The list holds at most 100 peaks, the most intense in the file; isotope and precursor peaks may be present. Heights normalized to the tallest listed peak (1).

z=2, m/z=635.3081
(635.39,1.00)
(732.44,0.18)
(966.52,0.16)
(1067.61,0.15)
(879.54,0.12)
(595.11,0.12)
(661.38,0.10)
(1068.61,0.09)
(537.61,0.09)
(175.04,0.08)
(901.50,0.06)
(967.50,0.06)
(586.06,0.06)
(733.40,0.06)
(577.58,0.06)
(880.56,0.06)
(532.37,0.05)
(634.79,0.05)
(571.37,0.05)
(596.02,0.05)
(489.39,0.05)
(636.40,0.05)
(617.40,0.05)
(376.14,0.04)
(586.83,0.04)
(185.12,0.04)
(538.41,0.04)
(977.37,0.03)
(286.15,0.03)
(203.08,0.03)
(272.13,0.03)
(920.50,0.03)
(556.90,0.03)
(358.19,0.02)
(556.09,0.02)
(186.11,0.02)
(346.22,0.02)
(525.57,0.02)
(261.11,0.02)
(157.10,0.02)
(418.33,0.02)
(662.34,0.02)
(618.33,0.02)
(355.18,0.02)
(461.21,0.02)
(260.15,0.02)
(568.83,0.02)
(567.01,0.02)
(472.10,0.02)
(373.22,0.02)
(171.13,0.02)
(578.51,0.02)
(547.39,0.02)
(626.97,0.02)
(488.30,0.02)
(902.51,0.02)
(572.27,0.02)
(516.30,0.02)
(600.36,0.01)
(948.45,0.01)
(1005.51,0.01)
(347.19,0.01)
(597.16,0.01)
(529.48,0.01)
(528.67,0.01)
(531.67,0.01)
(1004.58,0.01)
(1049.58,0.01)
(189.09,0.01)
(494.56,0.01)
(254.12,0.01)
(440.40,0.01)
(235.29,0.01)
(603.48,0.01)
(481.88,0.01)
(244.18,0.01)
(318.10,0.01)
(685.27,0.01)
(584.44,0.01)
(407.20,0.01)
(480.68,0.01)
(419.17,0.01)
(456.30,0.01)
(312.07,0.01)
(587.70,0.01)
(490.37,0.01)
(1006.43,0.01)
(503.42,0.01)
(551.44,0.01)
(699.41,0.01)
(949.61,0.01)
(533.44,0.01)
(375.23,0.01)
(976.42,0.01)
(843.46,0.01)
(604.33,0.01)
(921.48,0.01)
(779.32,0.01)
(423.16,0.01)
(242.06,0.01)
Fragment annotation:
* 418.33 = y4
* 532.37 = y5
* 661.38 = y6
* 732.44 = y7
* 879.54 = y8
* 440.40 = y8 2+
* 966.52 = y9
* 1067.61 = y10
* 203.08 = b2
* 157.10 = y1-H2O
* 948.45 = y9-H2O
* 1049.58 = y10-H2O
* 185.12 = b2-H2O
* 286.15 = b3-H2O
* 373.22 = b4-H2O
* 175.04 = y1 or a2
* 533.44 = y5 isotope
* 662.34 = y6 isotope
* 733.40 = y7 isotope
* 880.56 = y8 isotope
* 949.61 = y9-H2O isotope
* 967.50 = y9 isotope
* 1068.61 = y10 isotope
Proposed sequence: TTTSFAENGSVR (99%)
PTMs: none; Molecular formula: C52H84N16O21; Theoretical neutral mass: 1268.5997 Da; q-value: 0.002

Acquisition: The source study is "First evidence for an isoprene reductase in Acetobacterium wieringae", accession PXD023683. Experimental condition: organism: enrichment culture (Acetobacterium wieringae and Comamonas sp.); material: cells; medium: H2/bicarbonate minimal medium; treatment: isoprene; time: 10 days. Cleavage enzyme: trypsin. Which instrument and fragmentation? Orbitrap Fusion Lumos and HCD. The fragment scans are low resolution (about ±0.5 m/z).